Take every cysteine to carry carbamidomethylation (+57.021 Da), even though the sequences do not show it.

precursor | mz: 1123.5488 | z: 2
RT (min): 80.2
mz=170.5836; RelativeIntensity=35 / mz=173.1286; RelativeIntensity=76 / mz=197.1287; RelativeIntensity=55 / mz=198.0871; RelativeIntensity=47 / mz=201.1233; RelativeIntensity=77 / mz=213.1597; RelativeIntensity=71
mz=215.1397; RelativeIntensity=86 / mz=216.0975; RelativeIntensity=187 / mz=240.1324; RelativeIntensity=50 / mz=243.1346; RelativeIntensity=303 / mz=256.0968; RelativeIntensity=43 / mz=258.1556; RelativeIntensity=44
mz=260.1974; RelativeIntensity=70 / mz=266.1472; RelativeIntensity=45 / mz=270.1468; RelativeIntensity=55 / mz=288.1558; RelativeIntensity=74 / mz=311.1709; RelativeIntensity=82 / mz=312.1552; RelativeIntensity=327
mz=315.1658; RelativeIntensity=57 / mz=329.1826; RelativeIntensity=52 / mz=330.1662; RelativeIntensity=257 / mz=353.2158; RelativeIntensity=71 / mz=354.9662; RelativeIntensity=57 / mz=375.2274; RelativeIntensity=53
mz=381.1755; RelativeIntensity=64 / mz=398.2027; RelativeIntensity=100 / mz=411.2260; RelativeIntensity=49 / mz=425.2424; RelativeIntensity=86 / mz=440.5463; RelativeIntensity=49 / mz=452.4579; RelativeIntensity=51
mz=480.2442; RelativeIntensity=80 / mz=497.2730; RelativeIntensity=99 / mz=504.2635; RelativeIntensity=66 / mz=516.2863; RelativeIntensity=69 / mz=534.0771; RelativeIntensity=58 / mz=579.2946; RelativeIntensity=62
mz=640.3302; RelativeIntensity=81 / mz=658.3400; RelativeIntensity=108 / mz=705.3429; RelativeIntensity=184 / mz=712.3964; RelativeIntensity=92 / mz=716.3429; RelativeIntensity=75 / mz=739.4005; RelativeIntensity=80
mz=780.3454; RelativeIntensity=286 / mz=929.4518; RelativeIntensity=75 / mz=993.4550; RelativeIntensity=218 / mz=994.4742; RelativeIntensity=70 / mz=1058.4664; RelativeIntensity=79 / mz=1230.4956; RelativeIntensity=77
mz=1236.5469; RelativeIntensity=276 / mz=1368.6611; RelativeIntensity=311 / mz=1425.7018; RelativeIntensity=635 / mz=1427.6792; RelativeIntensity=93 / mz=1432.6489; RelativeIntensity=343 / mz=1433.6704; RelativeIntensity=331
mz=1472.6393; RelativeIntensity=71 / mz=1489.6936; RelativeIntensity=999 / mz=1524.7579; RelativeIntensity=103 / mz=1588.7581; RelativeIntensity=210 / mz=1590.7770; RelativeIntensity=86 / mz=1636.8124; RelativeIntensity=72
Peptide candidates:
#1 LESLSQVGPVNENVM[Oxidation]EEDLK, confident, 99%
PTMs: oxidation on M15 | Monoisotopic mass: 2245.0784 Da | Mass error: +2.1 ppm | Bond coverage: 11 of 19 | Protein: Zinc finger protein 638 (ZNF638, Q14966) | Location: 1821-1840 | Residues whose order the peaks leave open: L1-E2, L4-Q6, P9-V10, N11-E12, N13-V14, M15-E16, L19-K20
Marked peaks:
mz,ion
173.13,int. SL-CO
197.13,int. PV
198.09,int. SQ-H2O
201.12,int. SL
215.14,a2
216.10,int. SQ
243.13,b2
260.20,y2
270.15,int. SLS-H2O
288.16,int. SLS
311.17,int. PVN
312.16,b3-H2O
315.17,int. SQV
329.18,int. LSQ
330.17,b3
375.23,y3
425.24,b4-H2O
504.26,y4
640.33,b6-H2O
658.34,b6
716.34,y6-CH4SO
739.40,b7-H2O
780.35,y6
993.46,y8
1236.55,y10
1368.66,y12-CH4SO
1432.65,y12
1472.64,y13-NH3
1489.69,y13
1524.76,y14-CH4SO
1588.76,y14

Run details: In terms of species, the sample is from Homo sapiens. Allele-specific transcription factor binding at colorectal cancer risk SNPs was mapped by DNA pulldown of nuclear extracts from colorectal cancer cell lines with reference or alternate allele oligonucleotides, followed by quantitative proteomics. The design compares the two alleles of each SNP, with rs1800734 studied in most depth across three cell lines. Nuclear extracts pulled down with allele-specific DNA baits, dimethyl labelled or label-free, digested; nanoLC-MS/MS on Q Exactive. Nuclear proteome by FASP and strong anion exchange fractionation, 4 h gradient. Sample conditions: strain: COLO320. Enzyme used for proteolysis: trypsin. The spectra were recorded with HCD fragmentation.